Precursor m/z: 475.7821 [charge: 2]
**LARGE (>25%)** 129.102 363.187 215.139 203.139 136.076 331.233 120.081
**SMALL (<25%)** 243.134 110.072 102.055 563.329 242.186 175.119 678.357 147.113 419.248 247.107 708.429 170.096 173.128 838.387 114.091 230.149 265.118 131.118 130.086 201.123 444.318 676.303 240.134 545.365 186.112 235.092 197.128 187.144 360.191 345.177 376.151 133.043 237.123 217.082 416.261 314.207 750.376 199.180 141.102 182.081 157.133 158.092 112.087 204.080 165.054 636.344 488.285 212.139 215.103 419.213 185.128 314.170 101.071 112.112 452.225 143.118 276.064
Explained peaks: {"imm. E": 102.055, "imm. Y": 136.076, "y2-H2O": 185.128, "y2": 203.139, "a2": 215.139, "b2": 243.134, "y3-NH3": 314.207, "y3": 331.233, "y4": 444.318, "y6": 708.429}
Leading candidate: LETYLKIA 95%
Mods: none
Mass error: +1.3 ppm
Explained intensity: 30%
Observed mass: 949.550 Da

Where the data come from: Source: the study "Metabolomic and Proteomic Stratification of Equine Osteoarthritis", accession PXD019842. The material is from Equus caballus. Sample conditions: material: synovial fluid; extract: ProteoMiner depleted. Protease: trypsin. Acquisition was done on Q Exactive.